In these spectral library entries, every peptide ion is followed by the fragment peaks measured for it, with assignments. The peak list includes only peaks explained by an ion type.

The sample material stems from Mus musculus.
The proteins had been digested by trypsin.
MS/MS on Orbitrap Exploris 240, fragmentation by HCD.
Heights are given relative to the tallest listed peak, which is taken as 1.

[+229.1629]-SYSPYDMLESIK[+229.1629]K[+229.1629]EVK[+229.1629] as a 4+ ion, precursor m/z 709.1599
```
m/z 1315.607 (0.08) [b_9];
m/z 1134.168 (0.25) [y_13²⁺];
m/z 1073.477 (0.20) [b_7];
m/z 1004.107 (0.12) [y_11²⁺];
m/z 961.644 (0.09) [y_4];
m/z 946.594 (0.10) [y_10²⁺];
m/z 942.440 (0.92) [b_6];
m/z 881.076 (0.24) [y_9²⁺];
m/z 827.411 (0.10) [b_5];
m/z 824.534 (0.39) [y_8²⁺];
m/z 799.418 (0.08) [a_5];
m/z 787.096 (0.08) [b_14³⁺];
m/z 785.459 (0.16) [y_14³⁺];
m/z 760.012 (0.32) [y_7²⁺];
m/z 756.446 (0.25) [y_13³⁺];
m/z 716.495 (0.12) [y_6²⁺];
m/z 705.158 (0.20) [parent-NH3⁴⁺ 13C];
m/z 704.908 (0.19) [parent-NH3⁴⁺];
m/z 704.656 (0.08) [parent-H2O⁴⁺];
m/z 659.953 (0.18) [y_5²⁺];
m/z 631.400 (0.34) [y_10³⁺];
m/z 604.388 (0.15) [y_3];
m/z 567.297 (0.76) [b_3];
m/z 550.025 (0.12) [y_8³⁺];
m/z 549.286 (0.11) [b_3-H2O];
m/z 539.302 (0.10) [a_3];
m/z 507.011 (0.32) [y_7³⁺];
m/z 481.325 (0.09) [y_4²⁺];
m/z 480.265 (0.21) [b_2];
m/z 475.343 (0.18) [y_2];
m/z 376.275 (0.63) [y_1];
m/z 376.149 (0.20) [internal PYD];
m/z 317.201 (0.13) [b_1];
m/z 230.170 (1.00) [whole tag];
m/z 136.076 (0.36) [Y immonium]
```
ID confidence: 99%

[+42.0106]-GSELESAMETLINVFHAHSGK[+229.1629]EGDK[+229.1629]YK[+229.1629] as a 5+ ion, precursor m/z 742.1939
```
m/z 1202.672 (0.11) [y_15²⁺];
m/z 1180.651 (0.13) [y_6-NH3];
m/z 1145.648 (0.08) [y_14²⁺];
m/z 1096.115 (0.20) [y_13²⁺];
m/z 1022.583 (0.29) [y_12²⁺];
m/z 997.882 (0.14) [y_20³⁺];
m/z 954.200 (0.27) [y_19³⁺];
m/z 954.055 (0.37) [y_11²⁺];
m/z 918.533 (0.42) [y_10²⁺];
m/z 911.523 (0.55) [y_18³⁺ 13C];
m/z 911.188 (0.30) [y_18³⁺];
m/z 896.596 (0.09) [y_3];
m/z 877.840 (0.48) [y_17³⁺ 13C];
m/z 877.506 (0.22) [y_17³⁺];
m/z 850.004 (0.19) [y_9²⁺];
m/z 839.811 (0.59) [y_16³⁺];
m/z 806.490 (0.09) [y_8²⁺];
m/z 802.116 (0.78) [y_15³⁺];
m/z 764.102 (0.28) [y_14³⁺];
m/z 731.079 (0.50) [y_13³⁺];
m/z 682.057 (0.40) [y_12³⁺];
m/z 636.370 (0.27) [y_11³⁺];
m/z 612.693 (0.22) [y_10³⁺];
m/z 558.239 (0.09) [b_5];
m/z 534.828 (0.07) [y_5²⁺];
m/z 448.804 (0.21) [y_3²⁺];
m/z 429.197 (0.37) [b_4];
m/z 411.187 (0.08) [b_4-H2O];
m/z 401.202 (0.09) [a_4];
m/z 376.275 (0.17) [y_1];
m/z 362.137 (0.12) [internal MET];
m/z 344.127 (0.07) [internal MET-H2O];
m/z 330.165 (0.08) [internal SEL];
m/z 316.113 (0.93) [b_3];
m/z 312.155 (0.10) [internal SEL-H2O];
m/z 298.103 (1.00) [b_3-H2O];
m/z 288.118 (0.21) [a_3];
m/z 261.090 (0.17) [internal ME];
m/z 243.133 (0.22) [internal EL];
m/z 233.095 (0.08) [internal ME-CO];
m/z 230.169 (0.14) [whole tag];
m/z 228.133 (0.09) [internal IN];
m/z 217.081 (0.21) [internal SE];
m/z 215.138 (0.28) [internal TL];
m/z 199.071 (0.47) [internal SE-H2O];
m/z 189.087 (0.07) [internal SE-CO];
m/z 187.143 (0.08) [internal TL-CO];
m/z 187.071 (0.20) [b_2];
m/z 169.060 (0.19) [b_2-H2O];
m/z 159.076 (0.11) [a_2];
m/z 120.080 (0.22) [F immonium];
m/z 110.071 (0.08) [H immonium]
```
ID confidence: 99%

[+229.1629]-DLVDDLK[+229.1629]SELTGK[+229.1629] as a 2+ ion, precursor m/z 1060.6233
```
m/z 1662.964 (0.09) [y_11];
m/z 1586.891 (0.08) [b_10];
m/z 1563.900 (0.16) [y_10];
m/z 1473.822 (0.12) [b_9];
m/z 1448.869 (0.18) [y_9];
m/z 1333.842 (0.19) [y_8];
m/z 1257.747 (0.13) [b_7];
m/z 1220.765 (0.12) [y_7];
m/z 1051.617 (0.17) [parent-H2O²⁺];
m/z 900.487 (0.08) [b_6];
m/z 888.528 (0.36) [y_12²⁺];
m/z 863.505 (0.22) [y_6];
m/z 787.402 (0.47) [b_5];
m/z 776.471 (0.10) [y_5];
m/z 737.410 (0.08) [b_9²⁺];
m/z 724.938 (0.40) [y_9²⁺];
m/z 672.376 (0.32) [b_4];
m/z 667.425 (0.46) [y_8²⁺];
m/z 647.427 (0.19) [y_4];
m/z 602.370 (0.22) [y_7-NH3²⁺];
m/z 557.349 (0.18) [b_3];
m/z 534.344 (0.20) [y_3];
m/z 458.281 (0.25) [b_2];
m/z 433.297 (0.30) [y_2];
m/z 430.286 (0.08) [a_2];
m/z 376.275 (0.33) [y_1];
m/z 345.197 (0.23) [b_1];
m/z 230.169 (1.00) [whole tag]
```
ID confidence: 99%

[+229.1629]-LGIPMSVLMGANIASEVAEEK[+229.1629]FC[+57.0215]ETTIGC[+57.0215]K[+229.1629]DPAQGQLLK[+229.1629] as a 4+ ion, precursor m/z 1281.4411
```
m/z 1763.435 (0.11) [y_25²⁺];
m/z 1299.735 (0.09) [b_11];
m/z 1171.678 (0.09) [b_9];
m/z 1083.671 (0.88) [y_8];
m/z 1040.637 (0.23) [b_8];
m/z 994.069 (0.07) [y_14²⁺];
m/z 927.554 (0.25) [b_7];
m/z 915.579 (0.09) [y_6];
m/z 887.007 (0.08) [y_12²⁺];
m/z 828.486 (0.09) [b_6];
m/z 787.522 (0.13) [y_5];
m/z 741.453 (0.09) [b_5];
m/z 730.498 (0.07) [y_4];
m/z 602.440 (0.07) [y_3];
m/z 513.359 (1.00) [b_3];
m/z 489.360 (0.09) [y_2];
m/z 485.365 (0.33) [a_3];
m/z 415.200 (0.09) [internal PMSV];
m/z 400.276 (0.33) [b_2];
m/z 376.275 (0.23) [y_1];
m/z 343.254 (0.23) [b_1];
m/z 316.132 (0.11) [internal PMS];
m/z 315.258 (0.08) [a_1];
m/z 230.169 (0.53) [whole tag]
```
ID confidence: 99%